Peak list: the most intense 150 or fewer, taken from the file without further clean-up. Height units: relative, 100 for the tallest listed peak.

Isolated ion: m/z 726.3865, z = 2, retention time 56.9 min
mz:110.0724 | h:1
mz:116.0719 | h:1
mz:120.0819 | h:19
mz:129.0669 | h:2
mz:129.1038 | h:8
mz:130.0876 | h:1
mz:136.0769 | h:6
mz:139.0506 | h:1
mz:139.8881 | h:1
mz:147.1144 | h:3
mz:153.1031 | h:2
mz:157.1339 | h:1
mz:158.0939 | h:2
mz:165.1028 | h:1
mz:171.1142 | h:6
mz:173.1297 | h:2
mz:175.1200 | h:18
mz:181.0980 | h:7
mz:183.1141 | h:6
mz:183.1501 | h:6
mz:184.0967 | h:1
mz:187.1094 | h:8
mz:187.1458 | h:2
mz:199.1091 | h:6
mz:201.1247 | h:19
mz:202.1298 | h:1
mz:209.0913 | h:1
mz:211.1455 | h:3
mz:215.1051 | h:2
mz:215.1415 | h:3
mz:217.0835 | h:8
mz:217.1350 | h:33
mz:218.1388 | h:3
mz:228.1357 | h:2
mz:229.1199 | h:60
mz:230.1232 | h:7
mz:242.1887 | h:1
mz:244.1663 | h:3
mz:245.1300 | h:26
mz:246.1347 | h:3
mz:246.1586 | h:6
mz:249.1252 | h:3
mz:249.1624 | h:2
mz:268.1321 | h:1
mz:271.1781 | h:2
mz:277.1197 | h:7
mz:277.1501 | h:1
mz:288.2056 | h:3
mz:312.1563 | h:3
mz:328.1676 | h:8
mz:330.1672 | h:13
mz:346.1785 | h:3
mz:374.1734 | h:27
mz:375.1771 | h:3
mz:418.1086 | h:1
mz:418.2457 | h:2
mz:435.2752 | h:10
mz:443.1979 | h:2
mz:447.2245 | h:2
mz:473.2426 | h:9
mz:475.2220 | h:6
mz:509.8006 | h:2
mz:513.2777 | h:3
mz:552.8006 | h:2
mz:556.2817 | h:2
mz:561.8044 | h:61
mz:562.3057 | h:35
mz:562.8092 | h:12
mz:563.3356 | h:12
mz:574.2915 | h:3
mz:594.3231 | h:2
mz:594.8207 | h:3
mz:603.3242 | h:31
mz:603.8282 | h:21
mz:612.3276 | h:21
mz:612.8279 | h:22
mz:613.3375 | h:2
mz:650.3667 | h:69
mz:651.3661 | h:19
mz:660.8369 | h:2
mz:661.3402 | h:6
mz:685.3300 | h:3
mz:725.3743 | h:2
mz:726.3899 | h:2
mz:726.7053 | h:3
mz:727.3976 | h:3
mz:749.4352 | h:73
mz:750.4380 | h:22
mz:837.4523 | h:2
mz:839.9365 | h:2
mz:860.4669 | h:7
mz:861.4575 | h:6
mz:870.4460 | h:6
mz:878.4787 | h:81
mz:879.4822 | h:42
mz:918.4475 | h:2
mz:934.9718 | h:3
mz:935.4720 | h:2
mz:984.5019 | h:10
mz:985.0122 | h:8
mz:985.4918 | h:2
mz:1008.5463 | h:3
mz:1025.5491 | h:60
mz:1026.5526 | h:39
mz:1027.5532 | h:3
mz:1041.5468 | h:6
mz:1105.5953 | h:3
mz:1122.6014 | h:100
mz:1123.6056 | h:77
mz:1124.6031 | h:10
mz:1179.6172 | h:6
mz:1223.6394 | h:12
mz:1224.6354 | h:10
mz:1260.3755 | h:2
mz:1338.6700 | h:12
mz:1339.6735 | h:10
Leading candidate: IDTPFEVSQFLR
Confidence: very strong
Modified residues: none
Monoisotopic mass: 1450.7456 Da
Precursor error: +8.8 ppm
Intensity explained: 88%
Bond coverage: 11 of 11
Protein's organism: Homo sapiens
Order not fixed by the main ion series: none
Peak annotations: 120.0819 imm. F; 158.0939 y1-NH3; 171.1142 internal-TP-CO; 175.1200 y1; 181.0980 internal-TP-H2O; 187.1094 internal-VS; 199.1091 internal-TP; 201.1247 a2; 202.1298 a2 isotope; 217.0835 internal-DT; 217.1350 internal-PF-CO; 218.1388 internal-PF-CO isotope; 229.1199 b2; 230.1232 b2 isotope; 245.1300 internal-PF; 246.1347 internal-PF isotope; 249.1252 internal-FE-CO; 271.1781 y2-NH3; 277.1197 internal-FE; 288.2056 y2; 312.1563 b3-H2O; 328.1676 internal-TPF-H2O; 330.1672 b3; 346.1785 internal-TPF; 374.1734 internal-PFE; 375.1771 internal-PFE isotope; 418.2457 y3-NH3; 435.2752 y3; 473.2426 internal-PFEV; 475.2220 internal-TPFE; 513.2777 y8^2+; 552.8006 y9-H2O^2+; 556.2817 b5-H2O; 561.8044 y9^2+; 562.3057 y9^2+ isotope; 562.8092 y9^2+ 2nd isotope; 563.3356 y4; 574.2915 b5; 603.3242 y10-H2O^2+; 603.8282 y10-H2O^2+ isotope; 612.3276 y10^2+; 612.8279 y10^2+ isotope; 650.3667 y5; 651.3661 y5 isotope; 660.8369 y11-H2O^2+; 685.3300 b6-H2O; 726.3899 prec^2+; 749.4352 y6; 750.4380 y6 isotope; 860.4669 y7-H2O; 861.4575 y7-NH3; 878.4787 y7; 879.4822 y7 isotope; 1025.5491 y8; 1026.5526 y8 isotope; 1027.5532 y8 2nd isotope; 1122.6014 y9; 1123.6056 y9 isotope; 1124.6031 y9 2nd isotope; 1223.6394 y10; 1224.6354 y10 isotope; 1338.6700 y11; 1339.6735 y11 isotope

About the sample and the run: The origin of the sample is Homo sapiens. These are HCD spectra.